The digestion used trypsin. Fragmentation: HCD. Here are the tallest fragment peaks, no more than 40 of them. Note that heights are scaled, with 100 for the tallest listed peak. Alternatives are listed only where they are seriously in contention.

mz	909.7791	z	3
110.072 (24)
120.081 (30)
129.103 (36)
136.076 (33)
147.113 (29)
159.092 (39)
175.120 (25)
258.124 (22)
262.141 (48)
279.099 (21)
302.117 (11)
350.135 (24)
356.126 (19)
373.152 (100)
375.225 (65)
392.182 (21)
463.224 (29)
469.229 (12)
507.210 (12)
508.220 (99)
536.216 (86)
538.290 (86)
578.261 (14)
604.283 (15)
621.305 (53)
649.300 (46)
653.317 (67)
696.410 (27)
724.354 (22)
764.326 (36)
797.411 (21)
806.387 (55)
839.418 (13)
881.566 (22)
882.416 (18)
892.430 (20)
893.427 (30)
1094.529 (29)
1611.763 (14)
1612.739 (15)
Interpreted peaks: [(175.120, "y1 +R"), (1094.529, "y10"), (1611.763, "y15"), (806.387, "y15^2+"), (302.117, "b3-H2O"), (110.072, "immonium H"), (136.076, "immonium Y")]
Putative IDs:
* MTSLVTGLQGQPPEGHPN[Deamidated]GYPYVAGR (45%)
Precursor neutral mass: 2726.315 Da